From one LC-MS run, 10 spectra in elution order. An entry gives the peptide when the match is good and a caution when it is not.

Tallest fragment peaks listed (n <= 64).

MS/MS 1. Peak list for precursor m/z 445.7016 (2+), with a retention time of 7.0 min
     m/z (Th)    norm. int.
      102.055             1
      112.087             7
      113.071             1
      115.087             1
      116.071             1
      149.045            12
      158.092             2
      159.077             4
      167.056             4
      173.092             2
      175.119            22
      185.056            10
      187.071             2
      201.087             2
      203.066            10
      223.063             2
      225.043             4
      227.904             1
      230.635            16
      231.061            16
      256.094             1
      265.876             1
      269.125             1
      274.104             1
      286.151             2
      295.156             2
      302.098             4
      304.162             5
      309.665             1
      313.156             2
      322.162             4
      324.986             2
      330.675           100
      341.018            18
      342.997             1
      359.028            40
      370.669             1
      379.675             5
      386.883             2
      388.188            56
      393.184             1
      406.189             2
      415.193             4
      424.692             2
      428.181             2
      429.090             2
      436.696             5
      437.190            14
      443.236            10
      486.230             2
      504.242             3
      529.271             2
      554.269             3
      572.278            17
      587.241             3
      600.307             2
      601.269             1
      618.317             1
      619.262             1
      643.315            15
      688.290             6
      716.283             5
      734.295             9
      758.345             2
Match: DDAERER
Chance of being right: 98%
Assigned peaks: 102.055: imm E; 112.087: imm R-NH3; 158.092: y1-NH3; 159.077: DA-CO internal; 173.092: AE-CO internal; 175.119: y1; 187.071: DA internal; 201.087: AE internal; 203.066: a2; 231.061: b2; 274.104: a3; 286.151: y2-H2O; 295.156: y4²⁺; 302.098: b3; 304.162: y2; 322.162: y5-NH3²⁺; 330.675: y5²⁺; 379.675: y6-NH3²⁺; 388.188: y6²⁺; 415.193: ERE internal; 436.696: precursor-H2O²⁺; 437.190: precursor-NH3²⁺; 443.236: y3-NH3; 486.230: AERE internal; 572.278: y4-NH3; 587.241: b5; 643.315: y5-NH3; 688.290: a6; 716.283: b6; 758.345: y6-NH3

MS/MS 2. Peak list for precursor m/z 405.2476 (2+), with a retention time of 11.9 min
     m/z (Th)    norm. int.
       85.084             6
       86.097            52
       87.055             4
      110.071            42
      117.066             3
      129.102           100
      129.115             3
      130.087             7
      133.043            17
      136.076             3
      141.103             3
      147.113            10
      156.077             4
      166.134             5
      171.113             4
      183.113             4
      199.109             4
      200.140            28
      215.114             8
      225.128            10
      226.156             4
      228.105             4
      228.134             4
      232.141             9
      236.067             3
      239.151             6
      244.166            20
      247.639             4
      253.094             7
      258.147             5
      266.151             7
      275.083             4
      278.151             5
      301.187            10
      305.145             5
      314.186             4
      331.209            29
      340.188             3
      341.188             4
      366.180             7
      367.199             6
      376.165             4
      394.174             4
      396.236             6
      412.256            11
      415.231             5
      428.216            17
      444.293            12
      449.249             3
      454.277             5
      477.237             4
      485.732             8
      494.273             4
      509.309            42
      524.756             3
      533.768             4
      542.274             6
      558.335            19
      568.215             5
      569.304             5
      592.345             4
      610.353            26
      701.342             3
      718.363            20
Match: AKTPPAPK
Chance of being right: 99%
Assigned peaks: 129.102: y1-H2O; 130.087: y1-NH3; 147.113: y1; 183.113: b2-NH3; 200.140: b2; 226.156: y2-H2O; 244.166: y2; 266.151: PPA internal; 301.187: b3; 367.199: TPPA internal; 412.256: y4; 509.309: y5; 592.345: y6-H2O; 610.353: y6

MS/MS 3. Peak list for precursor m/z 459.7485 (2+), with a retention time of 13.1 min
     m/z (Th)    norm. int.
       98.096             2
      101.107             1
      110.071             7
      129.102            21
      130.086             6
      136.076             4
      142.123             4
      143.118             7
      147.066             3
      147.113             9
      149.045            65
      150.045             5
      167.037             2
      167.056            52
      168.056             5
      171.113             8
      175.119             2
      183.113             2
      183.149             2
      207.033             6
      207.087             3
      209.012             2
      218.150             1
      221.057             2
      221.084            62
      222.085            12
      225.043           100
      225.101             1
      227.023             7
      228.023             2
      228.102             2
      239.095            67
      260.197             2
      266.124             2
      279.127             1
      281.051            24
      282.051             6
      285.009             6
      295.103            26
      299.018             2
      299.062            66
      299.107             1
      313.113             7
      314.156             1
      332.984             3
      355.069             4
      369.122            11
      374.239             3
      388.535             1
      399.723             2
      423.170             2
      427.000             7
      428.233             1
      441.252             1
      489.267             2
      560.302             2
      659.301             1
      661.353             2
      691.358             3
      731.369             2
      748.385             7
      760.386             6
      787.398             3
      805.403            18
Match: IGSTE[Carbamidomethyl]NLK
Chance of being right: 40%
Assigned peaks: 101.107: imm K; 129.102: y1-H2O; 130.086: y1-NH3; 143.118: a2; 147.113: y1; 171.113: b2; 260.197: y2; 374.239: y3; 560.302: y4; 659.301: b6; 661.353: y5; 748.385: y6; 787.398: y7-H2O; 805.403: y7

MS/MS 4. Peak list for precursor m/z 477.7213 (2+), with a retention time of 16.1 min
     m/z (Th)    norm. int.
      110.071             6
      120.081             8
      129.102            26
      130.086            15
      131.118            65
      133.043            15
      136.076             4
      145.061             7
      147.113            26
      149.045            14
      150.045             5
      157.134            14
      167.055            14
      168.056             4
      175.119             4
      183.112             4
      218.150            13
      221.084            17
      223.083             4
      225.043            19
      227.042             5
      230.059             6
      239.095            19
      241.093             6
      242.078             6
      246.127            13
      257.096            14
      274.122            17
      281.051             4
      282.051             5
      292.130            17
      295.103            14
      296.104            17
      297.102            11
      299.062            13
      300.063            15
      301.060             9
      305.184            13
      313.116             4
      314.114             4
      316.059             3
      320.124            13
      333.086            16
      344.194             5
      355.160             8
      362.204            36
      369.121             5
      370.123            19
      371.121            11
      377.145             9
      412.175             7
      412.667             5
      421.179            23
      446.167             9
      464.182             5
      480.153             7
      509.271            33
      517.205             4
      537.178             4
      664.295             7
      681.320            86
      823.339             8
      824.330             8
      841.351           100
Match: LC[Carbamidomethyl]D[Carbamidomethyl]FGSAK
Chance of being right: 90%
Assigned peaks: 120.081: imm F; 129.102: y1-H2O; 130.086: y1-NH3; 133.043: imm C(cam); 145.061: GS internal; 147.113: y1; 218.150: y2; 246.127: a2; 274.122: b2; 292.130: FGS internal; 305.184: y3; 320.124: D[Carbamidomethyl]F internal; 333.086: C[Carbamidomethyl]D[Carbamidomethyl] internal; 344.194: y4-H2O; 362.204: y4; 377.145: D[Carbamidomethyl]FG internal; 412.175: y7-H2O²⁺; 412.667: y7-NH3²⁺; 421.179: y7²⁺; 446.167: b3; 480.153: C[Carbamidomethyl]D[Carbamidomethyl]F internal; 509.271: y5; 537.178: C[Carbamidomethyl]D[Carbamidomethyl]FG internal; 664.295: y6-NH3; 681.320: y6; 823.339: y7-H2O; 824.330: y7-NH3; 841.351: y7

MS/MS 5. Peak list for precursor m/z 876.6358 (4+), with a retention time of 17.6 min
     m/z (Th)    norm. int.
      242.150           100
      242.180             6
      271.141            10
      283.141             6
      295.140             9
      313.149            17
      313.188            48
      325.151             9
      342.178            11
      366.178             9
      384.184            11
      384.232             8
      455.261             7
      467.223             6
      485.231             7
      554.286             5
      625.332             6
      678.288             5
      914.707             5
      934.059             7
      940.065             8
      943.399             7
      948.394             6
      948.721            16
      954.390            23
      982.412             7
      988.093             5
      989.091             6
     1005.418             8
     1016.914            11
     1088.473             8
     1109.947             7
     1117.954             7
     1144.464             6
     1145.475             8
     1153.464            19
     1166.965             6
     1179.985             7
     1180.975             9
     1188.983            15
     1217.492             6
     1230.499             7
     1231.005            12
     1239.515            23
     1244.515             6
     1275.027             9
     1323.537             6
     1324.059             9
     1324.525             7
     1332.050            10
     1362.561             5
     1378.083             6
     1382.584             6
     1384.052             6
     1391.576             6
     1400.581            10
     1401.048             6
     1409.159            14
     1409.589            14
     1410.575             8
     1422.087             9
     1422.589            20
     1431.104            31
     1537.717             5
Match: IQAAASTPTNATAASDANTGDRGQTNNAASASASNST with a calcium ion in place of two protons (+37.947 Da); the site is not settled
Chance of being right: 40%
Assigned peaks: 242.150: b2; 271.141: QAA internal; 295.140: PTN-H2O internal; 313.149: PTN internal; 313.188: b3; 342.178: QAAA internal; 455.261: b5; 625.332: b7-H2O; 1016.914: y21²⁺; 1117.954: y23²⁺; 1144.464: y24-H2O²⁺; 1153.464: y24²⁺; 1179.985: y25-H2O²⁺; 1188.983: y25²⁺; 1230.499: y26-H2O²⁺; 1231.005: y26-NH3²⁺; 1239.515: y26²⁺; 1275.027: y27²⁺; 1323.537: y28-NH3²⁺; 1332.050: y28²⁺; 1382.584: y29²⁺; 1422.087: y30-H2O²⁺; 1422.589: y30-NH3²⁺; 1431.104: y30²⁺

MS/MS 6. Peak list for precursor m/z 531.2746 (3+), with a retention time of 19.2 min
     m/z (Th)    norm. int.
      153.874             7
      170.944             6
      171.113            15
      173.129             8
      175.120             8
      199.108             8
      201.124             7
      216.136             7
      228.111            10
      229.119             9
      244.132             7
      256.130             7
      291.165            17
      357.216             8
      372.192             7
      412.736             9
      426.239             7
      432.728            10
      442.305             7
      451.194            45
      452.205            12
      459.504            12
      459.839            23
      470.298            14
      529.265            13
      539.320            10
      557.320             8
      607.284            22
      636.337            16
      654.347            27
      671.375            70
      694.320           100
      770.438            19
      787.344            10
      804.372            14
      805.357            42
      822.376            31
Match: KLDLSNVQSK[Formyl]C[Carbamidomethyl]GSK
Chance of being right: 90%
Assigned peaks: 173.129: LS-CO internal; 201.124: LS internal; 216.136: y2-H2O; 229.119: LD internal; 291.165: y3; 357.216: b3; 442.305: a4; 451.194: y4; 470.298: b4; 539.320: b5-H2O; 557.320: b5; 607.284: y5; 654.347: b6-NH3; 671.375: b6; 694.320: y6; 770.438: b7; 804.372: y7-H2O; 805.357: y7-NH3; 822.376: y7

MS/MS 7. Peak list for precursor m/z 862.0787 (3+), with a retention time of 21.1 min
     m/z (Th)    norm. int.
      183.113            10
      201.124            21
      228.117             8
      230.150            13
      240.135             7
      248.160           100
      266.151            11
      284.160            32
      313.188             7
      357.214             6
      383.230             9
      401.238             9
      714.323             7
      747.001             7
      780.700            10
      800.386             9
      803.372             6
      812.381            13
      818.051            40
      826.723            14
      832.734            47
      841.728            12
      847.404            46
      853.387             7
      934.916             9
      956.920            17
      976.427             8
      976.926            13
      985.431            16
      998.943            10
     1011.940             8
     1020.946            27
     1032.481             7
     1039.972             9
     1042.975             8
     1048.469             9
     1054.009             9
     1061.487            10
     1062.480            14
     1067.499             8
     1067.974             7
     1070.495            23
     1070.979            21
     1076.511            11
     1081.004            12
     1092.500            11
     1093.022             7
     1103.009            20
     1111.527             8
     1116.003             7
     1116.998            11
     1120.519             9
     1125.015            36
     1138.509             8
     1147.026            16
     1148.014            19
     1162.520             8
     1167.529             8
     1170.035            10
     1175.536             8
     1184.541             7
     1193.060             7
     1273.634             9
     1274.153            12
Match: VTTVVATPGQGPDRPQEVSYTDTK plus a calcium ion in place of two protons (+37.947 Da), site not determined
Chance of being right: 40%
Assigned peaks: 183.113: b2-H2O; 201.124: b2; 230.150: y2-H2O; 248.160: y2; 284.160: b3-H2O; 383.230: b4-H2O; 401.238: b4; 714.323: y6; 956.920: y17²⁺; 998.943: y18-NH3²⁺; 1042.975: y19²⁺; 1070.495: y9; 1092.500: y20²⁺; 1103.009: b21-NH3²⁺; 1111.527: b21²⁺

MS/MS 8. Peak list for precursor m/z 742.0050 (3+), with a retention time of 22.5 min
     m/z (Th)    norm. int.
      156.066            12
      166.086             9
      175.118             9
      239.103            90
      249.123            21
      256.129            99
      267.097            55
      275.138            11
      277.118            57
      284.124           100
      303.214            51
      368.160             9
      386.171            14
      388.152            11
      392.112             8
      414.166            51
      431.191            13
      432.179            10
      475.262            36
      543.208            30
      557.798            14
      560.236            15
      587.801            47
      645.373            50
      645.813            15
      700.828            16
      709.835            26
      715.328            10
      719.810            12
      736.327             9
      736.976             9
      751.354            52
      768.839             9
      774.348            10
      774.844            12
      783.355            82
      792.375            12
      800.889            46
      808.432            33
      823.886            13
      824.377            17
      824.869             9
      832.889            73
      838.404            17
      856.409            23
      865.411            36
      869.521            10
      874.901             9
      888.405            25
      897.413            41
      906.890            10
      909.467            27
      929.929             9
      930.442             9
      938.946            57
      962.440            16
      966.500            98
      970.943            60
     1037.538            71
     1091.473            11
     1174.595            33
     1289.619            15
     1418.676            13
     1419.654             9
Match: [Delta:H(2)C(2)]-QEFEVM[Oxidation]EDHAGTYGLGDRK
Chance of being right: 70%
Assigned peaks: 249.123: EF-CO internal; 256.129: a2; 267.097: b2-NH3; 277.118: EF internal; 284.124: b2; 303.214: y2; 392.112: M[Oxidation]ED internal; 414.166: b3-NH3; 431.191: b3; 475.262: y4; 543.208: b4-NH3; 560.236: b4; 587.801: y11²⁺; 645.373: y6; 700.828: y13-H2O²⁺; 709.835: y13²⁺; 736.327: precursor-NH3³⁺; 751.354: y14-CH4SO²⁺; 774.348: y14-H2O²⁺; 774.844: y14-NH3²⁺; 783.355: y14²⁺; 800.889: y15-CH4SO²⁺; 808.432: y7; 823.886: y15-H2O²⁺; 824.377: y15-NH3²⁺; 832.889: y15²⁺; 865.411: y16-CH4SO²⁺; 888.405: y16-H2O²⁺; 897.413: y16²⁺; 938.946: y17-CH4SO²⁺; 966.500: y9; 970.943: y17²⁺; 1037.538: y10; 1174.595: y11; 1289.619: y12; 1418.676: y13

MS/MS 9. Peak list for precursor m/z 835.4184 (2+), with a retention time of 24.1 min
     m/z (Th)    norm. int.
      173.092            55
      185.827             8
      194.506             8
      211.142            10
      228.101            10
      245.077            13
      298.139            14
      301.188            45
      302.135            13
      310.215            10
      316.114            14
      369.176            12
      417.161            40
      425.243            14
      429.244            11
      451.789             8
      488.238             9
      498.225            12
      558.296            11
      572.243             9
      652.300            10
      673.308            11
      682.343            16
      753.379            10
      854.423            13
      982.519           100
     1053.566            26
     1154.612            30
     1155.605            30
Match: TAEDVTAPLVDEGAPGK
Chance of being right: 99%
Assigned peaks: 173.092: b2; 211.142: PL internal; 245.077: ED internal; 301.188: y3; 302.135: b3; 310.215: PLV internal; 316.114: AED internal; 417.161: b4; 425.243: PLVD internal; 429.244: y5; 498.225: b5-H2O; 558.296: y6; 673.308: y7; 982.519: y10; 1053.566: y11; 1154.612: y12

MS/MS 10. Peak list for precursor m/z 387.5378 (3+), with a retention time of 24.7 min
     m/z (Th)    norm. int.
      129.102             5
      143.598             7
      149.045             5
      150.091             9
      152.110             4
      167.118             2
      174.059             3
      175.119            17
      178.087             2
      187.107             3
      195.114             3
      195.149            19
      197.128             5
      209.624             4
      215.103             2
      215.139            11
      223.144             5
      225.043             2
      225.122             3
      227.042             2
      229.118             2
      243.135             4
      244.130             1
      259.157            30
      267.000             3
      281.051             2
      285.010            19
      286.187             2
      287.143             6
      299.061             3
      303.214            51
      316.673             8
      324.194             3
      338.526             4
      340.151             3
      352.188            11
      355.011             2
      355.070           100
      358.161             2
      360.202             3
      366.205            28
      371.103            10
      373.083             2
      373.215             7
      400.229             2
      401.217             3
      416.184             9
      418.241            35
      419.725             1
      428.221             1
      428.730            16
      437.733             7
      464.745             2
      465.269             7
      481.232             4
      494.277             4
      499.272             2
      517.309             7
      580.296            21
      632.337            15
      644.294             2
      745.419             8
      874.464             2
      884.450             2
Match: [Delta:H(2)C(2)]-M[Oxidation]LELDVDKR
Chance of being right: 90%
Assigned peaks: 143.598: y2-NH3²⁺; 152.110: y2²⁺; 174.059: b1; 175.119: y1; 187.107: DV-CO internal; 209.624: y3²⁺; 215.103: DV internal; 215.139: LE-CO internal; 223.144: b2-CH4SO; 225.122: LE-H2O internal; 229.118: LD internal; 243.135: LE internal; 244.130: DK internal; 259.157: y4²⁺; 286.187: y2-NH3; 287.143: b2; 303.214: y2; 316.673: y5²⁺; 340.151: ELD-H2O internal; 352.188: b3-CH4SO; 358.161: ELD internal; 366.205: precursor-CH4SO³⁺; 373.215: y6²⁺; 400.229: y3-H2O; 401.217: y3-NH3; 416.184: b3; 418.241: y3; 428.730: y7-H2O²⁺; 437.733: y7²⁺; 465.269: b4-CH4SO; 494.277: y8²⁺; 517.309: y4; 580.296: b5-CH4SO; 632.337: y5; 644.294: b5; 745.419: y6; 874.464: y7

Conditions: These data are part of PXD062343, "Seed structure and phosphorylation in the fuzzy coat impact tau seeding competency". Biological source: Homo sapiens. The study asks how tau filament core structure and phosphorylation of the disordered fuzzy coat affect tau seeding in primary neurons and mice. For the proteomics part, tau was phosphorylated in vitro with single kinases (CK1 delta, GSK3 beta, SAPK4) or a combination of all three. Excised gel bands were analysed by LC-MS/MS to map phosphorylation sites against untreated tau, with one run per treatment. In vitro kinase reaction (2.5 h, 30 °C); SDS-PAGE band excised, reduced, alkylated, in-gel trypsin digest; nano C18 LC (30 min gradient) on Orbitrap Exploris 480, DDA with HCD; phosphosite search with Proteome Discoverer. Recorded for this sample: treatment: GSK3 beta + SAPK4 (MAPK13) + CK1 delta kinases. Protease used: trypsin. Instrument: Orbitrap Exploris 480, HCD.